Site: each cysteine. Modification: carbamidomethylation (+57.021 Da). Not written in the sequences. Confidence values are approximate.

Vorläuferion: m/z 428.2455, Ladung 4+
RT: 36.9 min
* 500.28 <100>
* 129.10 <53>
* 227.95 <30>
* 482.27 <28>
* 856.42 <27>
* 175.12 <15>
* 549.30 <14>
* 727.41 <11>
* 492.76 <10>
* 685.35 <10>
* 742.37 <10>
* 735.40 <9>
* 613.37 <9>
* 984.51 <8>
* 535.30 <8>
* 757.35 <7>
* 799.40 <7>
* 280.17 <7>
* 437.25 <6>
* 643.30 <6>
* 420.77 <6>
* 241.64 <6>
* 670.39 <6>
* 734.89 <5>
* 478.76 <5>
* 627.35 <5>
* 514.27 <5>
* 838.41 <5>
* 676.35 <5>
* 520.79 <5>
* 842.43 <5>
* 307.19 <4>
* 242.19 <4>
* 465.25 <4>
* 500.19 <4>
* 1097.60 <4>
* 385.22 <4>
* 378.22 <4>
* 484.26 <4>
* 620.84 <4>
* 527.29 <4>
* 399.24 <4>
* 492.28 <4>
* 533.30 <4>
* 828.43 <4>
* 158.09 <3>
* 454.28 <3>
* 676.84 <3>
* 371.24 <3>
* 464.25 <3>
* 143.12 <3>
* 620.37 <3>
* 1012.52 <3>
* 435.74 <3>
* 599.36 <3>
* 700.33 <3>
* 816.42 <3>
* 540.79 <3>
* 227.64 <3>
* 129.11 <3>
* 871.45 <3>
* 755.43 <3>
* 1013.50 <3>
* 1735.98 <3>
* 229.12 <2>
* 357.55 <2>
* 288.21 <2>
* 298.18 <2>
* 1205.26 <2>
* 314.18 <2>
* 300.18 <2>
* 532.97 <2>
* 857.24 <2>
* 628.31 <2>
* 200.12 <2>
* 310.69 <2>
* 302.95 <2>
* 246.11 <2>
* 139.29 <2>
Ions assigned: 175.12 -> y1+, 288.21 -> y2+, 371.24 -> y3+, 500.28 -> y4+, 613.37 -> y5+, 307.19 -> y5++, 670.39 -> y6+, 727.41 -> y7+, 842.43 -> y8+, 620.84 -> y11++, 685.35 -> y12++, 734.89 -> y13++, 532.97 -> y14+++, 242.19 -> b2+, 378.22 -> b6++, 492.28 -> b8++, 520.79 -> b9++, 1097.60 -> b10+, 549.30 -> b10++, 158.09 -> y1-NH3+, 482.27 -> y4-H2O+, 241.64 -> y4-H2O++, 298.18 -> y5-H2O++, 676.35 -> y12-H2O++, 676.84 -> y12-NH3++, 540.79 -> b10-NH3++, 229.12 -> internal-VE, 399.24 -> internal-REI, 514.27 -> internal-VERE, 129.11 -> imm(R), 533.30 -> y14+++ iso1, 735.40 -> y13++ iso1
Peptide candidates:
- LKVEREIDGGLET(-h2o)LR - more likely than not
- LKVEREIDGGLE(-h2o)TLR - less likely

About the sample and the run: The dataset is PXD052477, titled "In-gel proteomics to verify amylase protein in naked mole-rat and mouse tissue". Organisms in this study: Mus musculus and Heterocephalus glaber. Sample details: extract: in-gel tryptic digest. Cleavage enzyme: trypsin. Data were collected with HCD fragmentation on Orbitrap Exploris 480.